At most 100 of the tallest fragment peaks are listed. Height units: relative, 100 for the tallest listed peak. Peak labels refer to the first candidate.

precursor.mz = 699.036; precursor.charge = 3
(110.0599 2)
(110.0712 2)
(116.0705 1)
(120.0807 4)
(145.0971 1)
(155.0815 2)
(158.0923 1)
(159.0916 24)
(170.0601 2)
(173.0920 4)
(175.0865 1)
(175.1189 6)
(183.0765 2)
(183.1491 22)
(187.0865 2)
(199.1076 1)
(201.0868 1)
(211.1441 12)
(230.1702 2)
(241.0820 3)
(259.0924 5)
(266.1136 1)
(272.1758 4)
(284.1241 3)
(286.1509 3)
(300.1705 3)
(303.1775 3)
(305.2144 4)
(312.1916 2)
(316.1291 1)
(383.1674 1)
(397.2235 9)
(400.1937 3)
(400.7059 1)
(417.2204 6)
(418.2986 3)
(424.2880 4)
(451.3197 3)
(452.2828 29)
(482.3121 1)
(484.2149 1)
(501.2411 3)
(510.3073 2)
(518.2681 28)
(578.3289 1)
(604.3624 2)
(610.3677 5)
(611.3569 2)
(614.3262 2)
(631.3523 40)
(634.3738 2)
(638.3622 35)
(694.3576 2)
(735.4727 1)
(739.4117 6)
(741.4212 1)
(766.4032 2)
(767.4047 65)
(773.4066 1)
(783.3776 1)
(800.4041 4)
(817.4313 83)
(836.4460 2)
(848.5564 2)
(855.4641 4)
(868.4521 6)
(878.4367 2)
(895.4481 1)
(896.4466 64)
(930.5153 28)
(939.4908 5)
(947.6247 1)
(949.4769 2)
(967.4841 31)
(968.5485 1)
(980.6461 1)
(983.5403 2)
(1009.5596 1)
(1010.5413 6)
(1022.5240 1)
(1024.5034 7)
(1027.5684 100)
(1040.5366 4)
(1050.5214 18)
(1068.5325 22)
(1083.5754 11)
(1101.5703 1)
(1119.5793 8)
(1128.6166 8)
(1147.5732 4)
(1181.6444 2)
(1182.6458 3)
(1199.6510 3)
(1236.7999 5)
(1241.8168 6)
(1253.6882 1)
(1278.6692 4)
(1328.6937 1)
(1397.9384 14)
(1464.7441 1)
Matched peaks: y1 +R = 175.12, y2 +Q = 303.18, y3 +N = 417.22, y4 +T = 518.27, y5 +I = 631.35, y6 +W = 817.43, y7 +L = 930.52, y8 +P = 1027.57, y9 +T = 1128.62, y10 +A = 1199.65, y11 +E = 1328.69, b1 +[TMTpro]-F = 452.28, b2 +W = 638.36, b3 +E = 767.40, b4 +E = 896.45, b5 +A = 967.48, b6 +T = 1068.53, b8 +PL = 1278.67, b9 +W = 1464.74, y1-NH3 = 158.09, y2-NH3 = 286.15, y3-NH3 = 400.19, y4-NH3 = 501.24, y5-NH3 = 614.33, y6-NH3 = 800.40, y6-NH3 2+ = 400.71, y8-H2O = 1009.56, y8-NH3 = 1010.54, y10-H2O = 1181.64, b4-H2O = 878.44, b5-H2O = 949.48, b6-H2O = 1050.52, b7-H2O = 1147.57, a1 = 424.29, a2 = 610.37, a3 = 739.41, a4 = 868.45, a5 = 939.49, a6 = 1040.54, internal AT-CO = 145.10, internal AT-H2O = 155.08, internal AT = 173.09, internal EA-H2O = 183.08, internal PL-CO = 183.15, internal TP = 199.11, internal EA = 201.09, internal PL = 211.14, internal EE-H2O = 241.08, internal EE = 259.09, internal LW-CO = 272.18, internal LW = 300.17, internal TPL = 312.19, internal WE = 316.13, internal PLW = 397.22, internal PLWI = 510.31, internal PLWIT = 611.36, imm. F = 120.08, imm. W = 159.09, intact tag = 305.21
Interpretation: [TMTpro]-FWEEATPLWITNQR
ID confidence: 99%
PTMs: a TMTpro tag on the N-terminus
Molecular formula: C92[13C]7H144N22[15N]2O26
Calculated monoisotopic mass: 2094.0859 Da
Explained intensity: 87%
Cleavages seen: 13 of 13
From protein: Ectonucleotide pyrophosphatase/phosphodiesterase family member 5 (Enpp5, P84039)
Position in protein: 116-129
Species: Rattus norvegicus
Stretches of unproven order: none

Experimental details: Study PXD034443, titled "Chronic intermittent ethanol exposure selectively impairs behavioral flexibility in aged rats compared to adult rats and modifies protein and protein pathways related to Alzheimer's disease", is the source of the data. Derived from Rattus norvegicus. Experimental condition: material: hippocampus; time: young adult (8 weeks old at start); tmt mix: ethanol gavage and water gavage rats; fraction: 10. Proteolysis was carried out with trypsin. Spectra were acquired on Q Exactive HF.